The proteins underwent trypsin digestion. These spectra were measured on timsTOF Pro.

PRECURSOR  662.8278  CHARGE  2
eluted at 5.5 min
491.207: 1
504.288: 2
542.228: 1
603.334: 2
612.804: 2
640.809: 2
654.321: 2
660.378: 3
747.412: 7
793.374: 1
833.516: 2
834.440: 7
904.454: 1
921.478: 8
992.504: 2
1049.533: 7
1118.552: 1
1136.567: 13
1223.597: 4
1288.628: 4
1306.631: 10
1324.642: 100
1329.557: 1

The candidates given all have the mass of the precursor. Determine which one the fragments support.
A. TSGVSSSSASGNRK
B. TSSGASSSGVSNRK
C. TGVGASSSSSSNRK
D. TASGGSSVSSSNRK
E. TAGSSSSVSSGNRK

B: TSSGASSSGVSNRK.

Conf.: 99%
Fragment matches: prec+ (1324.642), y12+ (1136.567), y9+ (921.478), y8+ (834.440), y11+ (1049.533), y7+ (747.412), y13+ (1223.597), y6+ (660.378), y10+ (992.504), y4+ (504.288), prec-NH3++ (654.321), y12-H2O+ (1118.552), y9-NH3+ (904.454), b6+ (491.207)